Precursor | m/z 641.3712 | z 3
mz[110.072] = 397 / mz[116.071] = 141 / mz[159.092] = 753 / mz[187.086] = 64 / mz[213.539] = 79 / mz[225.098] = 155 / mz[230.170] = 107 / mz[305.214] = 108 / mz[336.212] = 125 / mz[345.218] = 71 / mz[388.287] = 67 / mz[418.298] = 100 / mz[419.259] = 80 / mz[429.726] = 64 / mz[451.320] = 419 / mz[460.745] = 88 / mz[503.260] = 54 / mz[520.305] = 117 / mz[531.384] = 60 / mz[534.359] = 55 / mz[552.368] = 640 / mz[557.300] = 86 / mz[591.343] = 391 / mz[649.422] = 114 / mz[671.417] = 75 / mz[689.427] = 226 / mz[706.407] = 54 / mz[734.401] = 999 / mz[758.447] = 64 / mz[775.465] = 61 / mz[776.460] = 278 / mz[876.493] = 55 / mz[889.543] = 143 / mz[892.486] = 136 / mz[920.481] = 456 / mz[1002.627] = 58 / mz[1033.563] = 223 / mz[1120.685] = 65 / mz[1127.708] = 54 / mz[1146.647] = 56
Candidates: {"[TMTpro]-NTAE[Methyl]WLLSHTK[TMTpro]": "90%"}
PTMs: a TMTpro tag on the N-terminus, methylation on E4 and a TMTpro tag on K11 | Chemical formula: C75[13C]14H142N18[15N]4O24 | Calculated monoisotopic mass: 1921.0918 Da | Mass error: -0.0 ppm | Cleavages seen: 10 of 10 | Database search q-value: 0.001 | Order taken from the database: none
Explained peaks: 451.320 y1; 552.368 y2; 689.427 y3; 345.218 y3++; 776.460 y4; 889.543 y5; 1002.627 y6; 419.259 b1; 520.305 b2; 591.343 b3; 734.401 b4; 920.481 b5; 1033.563 b6; 1146.647 b7; 534.359 y2-H2O; 671.417 y3-H2O; 336.212 y3-H2O++; 758.447 y4-H2O; 706.407 a4; 892.486 a5; 225.098 internal SH; 110.072 imm(H); 159.092 imm(W); 305.214 cleaved tag

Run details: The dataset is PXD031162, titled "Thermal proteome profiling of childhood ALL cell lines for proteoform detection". This sample is of Homo sapiens origin. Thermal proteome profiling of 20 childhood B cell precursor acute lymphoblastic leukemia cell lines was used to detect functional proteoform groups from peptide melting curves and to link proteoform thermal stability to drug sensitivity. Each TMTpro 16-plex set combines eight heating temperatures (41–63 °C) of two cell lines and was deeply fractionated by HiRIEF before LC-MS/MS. Conditions of this sample: material: cells; health: childhood B cell precursor acute lymphoblastic leukemia; extract: soluble protein after heat treatment; fraction: 56. Cleavage enzyme: trypsin. Instrument and fragmentation method: Q Exactive HF, HCD.